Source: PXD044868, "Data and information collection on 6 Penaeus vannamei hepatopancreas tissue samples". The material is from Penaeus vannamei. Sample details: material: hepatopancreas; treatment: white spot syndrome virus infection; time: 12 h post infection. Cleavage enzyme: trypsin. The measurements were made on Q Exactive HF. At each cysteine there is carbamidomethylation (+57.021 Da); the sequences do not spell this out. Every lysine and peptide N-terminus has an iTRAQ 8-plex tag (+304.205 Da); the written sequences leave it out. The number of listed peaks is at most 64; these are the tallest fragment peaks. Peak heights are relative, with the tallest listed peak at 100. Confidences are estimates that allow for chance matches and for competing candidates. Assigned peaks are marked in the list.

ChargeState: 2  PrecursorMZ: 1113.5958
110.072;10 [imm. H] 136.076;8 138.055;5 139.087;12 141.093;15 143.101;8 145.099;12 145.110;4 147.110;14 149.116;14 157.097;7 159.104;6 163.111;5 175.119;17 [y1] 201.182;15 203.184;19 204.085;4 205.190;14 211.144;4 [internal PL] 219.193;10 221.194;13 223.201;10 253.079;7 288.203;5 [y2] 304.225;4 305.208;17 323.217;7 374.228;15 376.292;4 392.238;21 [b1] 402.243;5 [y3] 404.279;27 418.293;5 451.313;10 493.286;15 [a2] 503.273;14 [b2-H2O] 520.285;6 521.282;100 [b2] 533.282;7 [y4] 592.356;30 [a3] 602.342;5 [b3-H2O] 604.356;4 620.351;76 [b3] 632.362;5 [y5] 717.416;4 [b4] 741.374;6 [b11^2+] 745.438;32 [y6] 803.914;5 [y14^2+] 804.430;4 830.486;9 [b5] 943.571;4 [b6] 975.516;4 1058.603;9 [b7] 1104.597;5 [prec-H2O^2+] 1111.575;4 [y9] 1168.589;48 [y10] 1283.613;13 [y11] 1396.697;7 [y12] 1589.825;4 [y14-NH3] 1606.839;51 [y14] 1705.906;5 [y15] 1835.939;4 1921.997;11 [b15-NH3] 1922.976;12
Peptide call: SEVPLIDGHNDLVMNIR, probability 99%
Elemental formula: C89[13C]7H160N27[15N]O30S; Taxon: Penaeus vannamei; Order not fixed by the main ion series: H9-D11